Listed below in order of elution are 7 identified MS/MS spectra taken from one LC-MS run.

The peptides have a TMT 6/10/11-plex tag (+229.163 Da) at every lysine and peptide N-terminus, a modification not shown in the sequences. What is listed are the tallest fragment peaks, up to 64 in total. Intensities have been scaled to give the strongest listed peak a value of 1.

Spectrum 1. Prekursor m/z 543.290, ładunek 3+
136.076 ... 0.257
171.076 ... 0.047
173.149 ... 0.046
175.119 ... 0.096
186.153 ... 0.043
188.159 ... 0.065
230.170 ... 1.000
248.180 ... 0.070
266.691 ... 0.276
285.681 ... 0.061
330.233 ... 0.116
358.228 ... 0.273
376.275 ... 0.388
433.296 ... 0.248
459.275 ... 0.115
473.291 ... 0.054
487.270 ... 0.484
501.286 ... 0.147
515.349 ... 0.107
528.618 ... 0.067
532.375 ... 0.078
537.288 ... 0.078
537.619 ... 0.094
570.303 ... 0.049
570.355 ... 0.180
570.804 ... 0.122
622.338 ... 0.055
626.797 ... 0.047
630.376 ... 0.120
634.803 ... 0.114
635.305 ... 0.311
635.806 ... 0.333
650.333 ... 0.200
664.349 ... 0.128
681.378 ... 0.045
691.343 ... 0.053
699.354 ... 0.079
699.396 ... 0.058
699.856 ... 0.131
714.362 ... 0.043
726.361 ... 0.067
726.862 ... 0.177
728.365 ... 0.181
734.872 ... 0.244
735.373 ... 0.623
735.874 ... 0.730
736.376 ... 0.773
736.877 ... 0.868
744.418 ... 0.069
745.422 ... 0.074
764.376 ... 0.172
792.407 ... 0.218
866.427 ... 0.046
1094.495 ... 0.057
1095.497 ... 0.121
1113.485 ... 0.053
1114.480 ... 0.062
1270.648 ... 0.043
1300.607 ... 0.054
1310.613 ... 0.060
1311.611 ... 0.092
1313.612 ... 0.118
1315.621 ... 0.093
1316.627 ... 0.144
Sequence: DGVYQHEHGK
Probability: 99%
Interpreted peaks: [(376.275, "y1"), (433.296, "y2"), (570.355, "y3"), (285.681, "y3²⁺"), (699.396, "y4"), (501.286, "b3"), (664.349, "b4"), (792.407, "b5"), (626.797, "b9²⁺"), (473.291, "a3"), (537.288, "parent-H2O³⁺"), (537.619, "parent-NH3³⁺"), (136.076, "immonium Y"), (230.170, "cleaved tag")]

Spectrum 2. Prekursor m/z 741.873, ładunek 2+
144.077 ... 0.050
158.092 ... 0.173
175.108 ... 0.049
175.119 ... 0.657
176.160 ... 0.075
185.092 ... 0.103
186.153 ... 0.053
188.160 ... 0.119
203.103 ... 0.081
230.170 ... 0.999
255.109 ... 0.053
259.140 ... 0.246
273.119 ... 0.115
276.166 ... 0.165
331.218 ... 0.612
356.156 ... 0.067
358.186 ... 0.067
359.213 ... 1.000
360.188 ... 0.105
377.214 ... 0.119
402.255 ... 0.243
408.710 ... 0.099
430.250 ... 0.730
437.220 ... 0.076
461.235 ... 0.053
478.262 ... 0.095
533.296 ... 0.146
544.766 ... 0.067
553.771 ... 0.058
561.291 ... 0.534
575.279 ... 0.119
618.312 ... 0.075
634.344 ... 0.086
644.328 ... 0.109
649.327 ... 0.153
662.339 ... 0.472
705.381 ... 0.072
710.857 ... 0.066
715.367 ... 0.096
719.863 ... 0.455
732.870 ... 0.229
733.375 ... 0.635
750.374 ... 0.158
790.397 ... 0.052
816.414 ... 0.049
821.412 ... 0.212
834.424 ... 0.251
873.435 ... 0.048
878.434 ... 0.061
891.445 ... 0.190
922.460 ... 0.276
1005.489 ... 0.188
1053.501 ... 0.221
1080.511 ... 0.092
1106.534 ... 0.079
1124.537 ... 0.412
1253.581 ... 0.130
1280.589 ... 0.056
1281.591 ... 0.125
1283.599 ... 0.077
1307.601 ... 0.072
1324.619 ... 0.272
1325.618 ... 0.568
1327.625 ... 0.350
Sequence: EAMTATGNTTTR
Probability: 99%
Interpreted peaks: [(175.119, "y1"), (276.166, "y2"), (377.214, "y3"), (478.262, "y4"), (649.327, "y6"), (750.374, "y7"), (821.412, "y8"), (922.460, "y9"), (1053.501, "y10"), (1124.537, "y11"), (359.213, "b1"), (430.250, "b2"), (561.291, "b3"), (662.339, "b4"), (733.375, "b5"), (834.424, "b6"), (891.445, "b7"), (1005.489, "b8"), (1106.534, "b9"), (158.092, "y1-NH3"), (259.140, "y2-NH3"), (360.188, "y3-NH3"), (461.235, "y4-NH3"), (575.279, "y5-NH3"), (553.771, "y11-H2O²⁺"), (644.328, "b4-H2O"), (715.367, "b5-H2O"), (816.414, "b6-H2O"), (873.435, "b7-H2O"), (331.218, "a1"), (402.255, "a2"), (533.296, "a3"), (634.344, "a4"), (705.381, "a5"), (732.870, "parent-H2O²⁺"), (175.108, "internal TT-CO"), (185.092, "internal TT-H2O"), (203.103, "internal TT"), (255.109, "internal TGN-H2O"), (273.119, "internal TGN"), (230.170, "cleaved tag")]

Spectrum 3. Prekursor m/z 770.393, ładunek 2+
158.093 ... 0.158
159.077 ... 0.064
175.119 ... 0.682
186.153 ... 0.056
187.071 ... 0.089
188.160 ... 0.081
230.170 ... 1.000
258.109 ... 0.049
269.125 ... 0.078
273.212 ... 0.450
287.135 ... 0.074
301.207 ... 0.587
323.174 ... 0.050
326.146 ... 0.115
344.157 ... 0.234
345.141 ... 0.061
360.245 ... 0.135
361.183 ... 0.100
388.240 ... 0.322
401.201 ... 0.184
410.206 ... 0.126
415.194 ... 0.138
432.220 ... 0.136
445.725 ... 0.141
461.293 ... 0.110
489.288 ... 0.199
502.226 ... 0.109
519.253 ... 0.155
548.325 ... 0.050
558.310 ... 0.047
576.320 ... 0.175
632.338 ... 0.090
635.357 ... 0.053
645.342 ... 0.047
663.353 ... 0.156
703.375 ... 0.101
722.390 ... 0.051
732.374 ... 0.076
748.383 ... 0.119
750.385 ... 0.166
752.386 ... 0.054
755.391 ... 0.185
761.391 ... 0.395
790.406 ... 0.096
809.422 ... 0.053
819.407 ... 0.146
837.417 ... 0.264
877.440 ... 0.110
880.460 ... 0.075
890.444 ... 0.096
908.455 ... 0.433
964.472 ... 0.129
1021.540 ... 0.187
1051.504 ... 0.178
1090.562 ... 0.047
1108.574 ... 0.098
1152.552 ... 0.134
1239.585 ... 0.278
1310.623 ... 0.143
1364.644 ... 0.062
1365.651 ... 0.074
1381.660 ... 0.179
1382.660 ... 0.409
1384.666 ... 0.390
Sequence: ASTSSSSALSAGER
Probability: 99%
Interpreted peaks: [(175.119, "y1"), (361.183, "y3"), (432.220, "y4"), (519.253, "y5"), (632.338, "y6"), (703.375, "y7"), (790.406, "y8"), (877.440, "y9"), (964.472, "y10"), (1051.504, "y11"), (1152.552, "y12"), (1239.585, "y13"), (301.207, "b1"), (388.240, "b2"), (489.288, "b3"), (576.320, "b4"), (663.353, "b5"), (750.385, "b6"), (837.417, "b7"), (908.455, "b8"), (1021.540, "b9"), (1108.574, "b10"), (158.093, "y1-NH3"), (287.135, "y2-NH3"), (344.157, "y3-NH3"), (415.194, "y4-NH3"), (502.226, "y5-NH3"), (558.310, "b4-H2O"), (645.342, "b5-H2O"), (732.374, "b6-H2O"), (819.407, "b7-H2O"), (890.444, "b8-H2O"), (1090.562, "b10-H2O"), (273.212, "a1"), (360.245, "a2"), (461.293, "a3"), (548.325, "a4"), (635.357, "a5"), (722.390, "a6"), (809.422, "a7"), (880.460, "a8"), (761.391, "parent-H2O²⁺"), (159.077, "internal SA"), (187.071, "internal GE"), (258.109, "internal AGE"), (345.141, "internal SAGE"), (230.170, "cleaved tag")]

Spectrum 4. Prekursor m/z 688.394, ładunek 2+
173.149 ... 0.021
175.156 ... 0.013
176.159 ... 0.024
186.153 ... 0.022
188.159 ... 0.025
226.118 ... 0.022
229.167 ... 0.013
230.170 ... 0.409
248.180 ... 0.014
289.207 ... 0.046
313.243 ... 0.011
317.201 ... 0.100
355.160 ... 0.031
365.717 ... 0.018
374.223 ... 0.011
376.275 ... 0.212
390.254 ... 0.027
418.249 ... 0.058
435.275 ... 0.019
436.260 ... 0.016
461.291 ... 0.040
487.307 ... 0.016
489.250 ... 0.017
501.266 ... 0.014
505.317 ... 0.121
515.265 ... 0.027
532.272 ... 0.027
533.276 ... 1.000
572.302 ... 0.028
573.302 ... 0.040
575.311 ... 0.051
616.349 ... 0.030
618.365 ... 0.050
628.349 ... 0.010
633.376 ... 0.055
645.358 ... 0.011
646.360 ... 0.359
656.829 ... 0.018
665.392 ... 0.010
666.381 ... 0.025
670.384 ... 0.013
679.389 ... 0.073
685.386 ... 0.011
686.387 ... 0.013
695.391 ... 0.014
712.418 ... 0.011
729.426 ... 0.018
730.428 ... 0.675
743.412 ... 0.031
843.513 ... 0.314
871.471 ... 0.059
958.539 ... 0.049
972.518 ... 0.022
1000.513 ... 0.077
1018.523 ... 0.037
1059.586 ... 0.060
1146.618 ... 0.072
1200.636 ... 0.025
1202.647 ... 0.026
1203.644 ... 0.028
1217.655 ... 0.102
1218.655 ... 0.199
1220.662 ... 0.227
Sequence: STDLPQEK
Probability: 99%
Interpreted peaks: [(376.275, "y1"), (505.317, "y2"), (633.376, "y3"), (730.428, "y4"), (365.717, "y4²⁺"), (843.513, "y5"), (958.539, "y6"), (1059.586, "y7"), (317.201, "b1"), (418.249, "b2"), (533.276, "b3"), (646.360, "b4"), (743.412, "b5"), (871.471, "b6"), (1000.513, "b7"), (487.307, "y2-H2O"), (616.349, "y3-NH3"), (712.418, "y4-H2O"), (515.265, "b3-H2O"), (628.349, "b4-H2O"), (289.207, "a1"), (390.254, "a2"), (618.365, "a4"), (972.518, "a7"), (679.389, "parent-H2O²⁺"), (226.118, "internal PQ"), (355.160, "internal PQE"), (230.170, "cleaved tag")]

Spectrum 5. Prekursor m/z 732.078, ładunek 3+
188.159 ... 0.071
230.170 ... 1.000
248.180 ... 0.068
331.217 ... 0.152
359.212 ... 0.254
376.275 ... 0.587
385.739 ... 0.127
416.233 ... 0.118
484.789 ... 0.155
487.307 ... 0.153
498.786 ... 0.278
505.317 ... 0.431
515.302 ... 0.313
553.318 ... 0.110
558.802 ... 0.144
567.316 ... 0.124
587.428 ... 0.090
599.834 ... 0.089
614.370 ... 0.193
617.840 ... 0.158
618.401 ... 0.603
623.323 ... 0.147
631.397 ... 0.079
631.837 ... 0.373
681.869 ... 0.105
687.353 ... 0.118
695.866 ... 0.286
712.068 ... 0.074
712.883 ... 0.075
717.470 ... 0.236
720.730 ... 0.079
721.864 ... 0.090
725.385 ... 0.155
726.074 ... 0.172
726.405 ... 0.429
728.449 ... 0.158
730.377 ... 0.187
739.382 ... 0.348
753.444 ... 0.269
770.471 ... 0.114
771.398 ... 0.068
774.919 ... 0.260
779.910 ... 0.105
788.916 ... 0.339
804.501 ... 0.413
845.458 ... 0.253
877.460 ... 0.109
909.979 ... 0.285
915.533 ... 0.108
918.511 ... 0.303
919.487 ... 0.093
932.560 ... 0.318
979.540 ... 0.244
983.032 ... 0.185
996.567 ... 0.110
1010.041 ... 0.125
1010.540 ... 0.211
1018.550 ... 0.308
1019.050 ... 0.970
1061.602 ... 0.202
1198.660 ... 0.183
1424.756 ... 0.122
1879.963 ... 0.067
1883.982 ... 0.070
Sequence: EGVVRPEHEQSVLEK
Probability: 99%
Interpreted peaks: [(376.275, "y1"), (505.317, "y2"), (618.401, "y3"), (717.470, "y4"), (804.501, "y5"), (932.560, "y6"), (1061.602, "y7"), (1198.660, "y8"), (599.834, "y8²⁺"), (1424.756, "y10"), (712.883, "y10²⁺"), (918.511, "y14²⁺"), (359.212, "b1"), (416.233, "b2"), (515.302, "b3"), (614.370, "b4"), (770.471, "b5"), (385.739, "b5²⁺"), (996.567, "b7"), (498.786, "b7²⁺"), (567.316, "b8²⁺"), (631.837, "b9²⁺"), (695.866, "b10²⁺"), (739.382, "b11²⁺"), (788.916, "b12²⁺"), (845.458, "b13²⁺"), (909.979, "b14²⁺"), (915.533, "y6-NH3"), (753.444, "b5-NH3"), (979.540, "b7-NH3"), (558.802, "b8-NH3²⁺"), (623.323, "b9-NH3²⁺"), (687.353, "b10-NH3²⁺"), (730.377, "b11-H2O²⁺"), (779.910, "b12-H2O²⁺"), (331.217, "a1"), (487.307, "a3"), (726.074, "parent-H2O³⁺"), (726.405, "parent-NH3³⁺"), (230.170, "cleaved tag")]

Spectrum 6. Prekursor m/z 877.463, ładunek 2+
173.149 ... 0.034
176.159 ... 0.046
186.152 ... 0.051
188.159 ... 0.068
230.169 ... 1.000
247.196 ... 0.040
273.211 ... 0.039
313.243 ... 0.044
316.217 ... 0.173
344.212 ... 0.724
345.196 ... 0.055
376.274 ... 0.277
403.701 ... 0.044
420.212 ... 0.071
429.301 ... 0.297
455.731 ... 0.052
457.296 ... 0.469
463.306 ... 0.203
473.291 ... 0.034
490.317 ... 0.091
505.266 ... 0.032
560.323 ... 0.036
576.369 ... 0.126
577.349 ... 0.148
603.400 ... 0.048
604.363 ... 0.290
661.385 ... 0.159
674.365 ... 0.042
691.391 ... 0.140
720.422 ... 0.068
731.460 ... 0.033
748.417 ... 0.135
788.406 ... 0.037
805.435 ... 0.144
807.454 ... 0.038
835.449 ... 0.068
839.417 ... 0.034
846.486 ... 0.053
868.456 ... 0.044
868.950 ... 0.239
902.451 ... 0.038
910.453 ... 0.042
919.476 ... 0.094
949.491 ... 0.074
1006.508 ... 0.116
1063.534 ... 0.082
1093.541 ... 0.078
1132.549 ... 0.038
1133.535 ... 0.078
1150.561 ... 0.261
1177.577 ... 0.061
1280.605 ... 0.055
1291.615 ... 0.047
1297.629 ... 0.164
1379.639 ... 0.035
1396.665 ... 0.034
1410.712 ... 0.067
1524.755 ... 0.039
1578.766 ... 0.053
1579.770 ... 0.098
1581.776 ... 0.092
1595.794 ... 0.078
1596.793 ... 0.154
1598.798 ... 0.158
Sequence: NLFGSSNNNNSK
Probability: 99%
Interpreted peaks: [(376.274, "y1"), (463.306, "y2"), (577.349, "y3"), (691.391, "y4"), (805.435, "y5"), (919.476, "y6"), (1006.508, "y7"), (1093.541, "y8"), (1150.561, "y9"), (1297.629, "y10"), (1410.712, "y11"), (344.212, "b1"), (457.296, "b2"), (604.363, "b3"), (661.385, "b4"), (748.417, "b5"), (835.449, "b6"), (949.491, "b7"), (1063.534, "b8"), (1177.577, "b9"), (1291.615, "b10"), (560.323, "y3-NH3"), (674.365, "y4-NH3"), (788.406, "y5-NH3"), (902.451, "y6-NH3"), (1132.549, "y9-H2O"), (1133.535, "y9-NH3"), (1280.605, "y10-NH3"), (316.217, "a1"), (429.301, "a2"), (576.369, "a3"), (720.422, "a5"), (807.454, "a6"), (868.456, "parent-H2O²⁺"), (868.950, "parent-NH3²⁺"), (230.169, "cleaved tag")]

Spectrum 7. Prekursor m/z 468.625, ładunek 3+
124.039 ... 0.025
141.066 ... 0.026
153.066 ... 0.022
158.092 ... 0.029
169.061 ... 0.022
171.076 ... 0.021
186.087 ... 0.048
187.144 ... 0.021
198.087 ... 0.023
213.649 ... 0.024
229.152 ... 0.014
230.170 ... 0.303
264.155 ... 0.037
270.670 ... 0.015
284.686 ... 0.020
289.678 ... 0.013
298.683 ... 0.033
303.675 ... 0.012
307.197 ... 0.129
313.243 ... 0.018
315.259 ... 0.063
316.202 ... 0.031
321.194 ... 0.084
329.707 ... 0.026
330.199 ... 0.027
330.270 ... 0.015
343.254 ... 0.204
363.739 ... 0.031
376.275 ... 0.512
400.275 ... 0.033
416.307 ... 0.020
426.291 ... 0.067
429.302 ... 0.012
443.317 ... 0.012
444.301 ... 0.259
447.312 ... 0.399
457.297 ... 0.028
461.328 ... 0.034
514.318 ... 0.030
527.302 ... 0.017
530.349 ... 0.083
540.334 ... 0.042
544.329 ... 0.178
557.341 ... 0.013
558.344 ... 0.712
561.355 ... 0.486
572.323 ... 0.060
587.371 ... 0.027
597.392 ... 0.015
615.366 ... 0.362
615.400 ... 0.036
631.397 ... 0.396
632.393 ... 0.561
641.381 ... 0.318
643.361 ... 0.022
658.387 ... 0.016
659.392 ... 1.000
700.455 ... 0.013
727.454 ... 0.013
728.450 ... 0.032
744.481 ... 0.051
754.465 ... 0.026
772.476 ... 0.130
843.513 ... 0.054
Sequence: LTNTLANAK
Probability: 99%
Interpreted peaks: [(376.275, "y1"), (447.312, "y2"), (561.355, "y3"), (632.393, "y4"), (343.254, "b1"), (444.301, "b2"), (558.344, "b3"), (659.392, "b4"), (772.476, "b5"), (843.513, "b6"), (429.302, "y2-H2O"), (544.329, "y3-NH3"), (615.366, "y4-NH3"), (728.450, "y5-NH3"), (426.291, "b2-H2O"), (540.334, "b3-H2O"), (641.381, "b4-H2O"), (754.465, "b5-H2O"), (315.259, "a1"), (416.307, "a2"), (530.349, "a3"), (631.397, "a4"), (744.481, "a5"), (158.092, "internal AN-CO"), (186.087, "internal AN"), (230.170, "cleaved tag")]

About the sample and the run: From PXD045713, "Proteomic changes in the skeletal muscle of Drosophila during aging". The sample was prepared from Drosophila melanogaster. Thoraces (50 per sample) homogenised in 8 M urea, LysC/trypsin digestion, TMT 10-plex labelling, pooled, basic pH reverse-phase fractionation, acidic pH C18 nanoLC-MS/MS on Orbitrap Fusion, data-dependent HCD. Recorded for this sample: run type: fraction series; strain: w1118; material: thorax (skeletal muscle), male; mixed conditions: age 1 week and 8 weeks; fraction: 5. Digested with trypsin. Peptides were fragmented with HCD and the spectra were recorded on Orbitrap Fusion.